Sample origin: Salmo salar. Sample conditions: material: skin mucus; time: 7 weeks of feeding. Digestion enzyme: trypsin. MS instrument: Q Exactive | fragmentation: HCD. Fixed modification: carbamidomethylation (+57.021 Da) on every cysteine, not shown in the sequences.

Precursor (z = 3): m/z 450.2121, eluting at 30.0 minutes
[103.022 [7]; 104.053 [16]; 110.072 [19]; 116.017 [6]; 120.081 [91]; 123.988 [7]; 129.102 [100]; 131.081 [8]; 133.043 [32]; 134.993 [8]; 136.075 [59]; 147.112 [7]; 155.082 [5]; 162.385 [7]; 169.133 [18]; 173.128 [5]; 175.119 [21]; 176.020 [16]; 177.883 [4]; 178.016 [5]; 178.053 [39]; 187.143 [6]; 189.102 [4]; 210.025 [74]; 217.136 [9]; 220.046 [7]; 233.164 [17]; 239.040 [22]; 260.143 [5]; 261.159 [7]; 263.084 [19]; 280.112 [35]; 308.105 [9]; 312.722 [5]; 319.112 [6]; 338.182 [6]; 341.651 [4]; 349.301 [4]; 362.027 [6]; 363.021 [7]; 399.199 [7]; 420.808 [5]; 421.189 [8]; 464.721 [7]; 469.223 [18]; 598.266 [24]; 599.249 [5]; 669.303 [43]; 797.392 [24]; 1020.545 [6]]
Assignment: CFLMKAEMYR
Confidence in the match: 0.99
Modifications: only the fixed ones | Chemical formula: C59H93N15O15S3 | Calculated monoisotopic mass: 1347.6138 Da | Error: +0.5 ppm | Matched intensity: 49% | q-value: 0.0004
Fragment assignments:
[103.022 [7] (?); 104.053 [16] (immonium M); 110.072 [19] (?); 116.017 [6] (?); 120.081 [91] (immonium F); 123.988 [7] (?); 129.102 [100] (?); 131.081 [8] (?); 133.043 [32] (a(1)); 134.993 [8] (?); 136.075 [59] (immonium Y); 147.112 [7] (?); 155.082 [5] (?); 162.385 [7] (?); 169.133 [18] (?); 173.128 [5] (?); 175.119 [21] (y(1)); 176.020 [16] (?); 177.883 [4] (?); 178.016 [5] (?); 178.053 [39] (?); 187.143 [6] (?); 189.102 [4] (?); 210.025 [74] (?); 217.136 [9] (?); 220.046 [7] (?); 233.164 [17] (FL-CO internal); 239.040 [22] (?); 260.143 [5] (MK internal); 261.159 [7] (FL internal); 263.084 [19] (?); 280.112 [35] (a(2)); 308.105 [9] (b(2)); 312.722 [5] (?); 319.112 [6] (?); 338.182 [6] (y(2)); 341.651 [4] (?); 349.301 [4] (?); 362.027 [6] (?); 363.021 [7] (?); 399.199 [7] (y(6)²⁺); 420.808 [5] (?); 421.189 [8] (b(3)); 464.721 [7] (y(7)²⁺); 469.223 [18] (y(3)); 598.266 [24] (y(4)); 599.249 [5] (?); 669.303 [43] (y(5)); 797.392 [24] (y(6)); 1020.545 [6] (?)]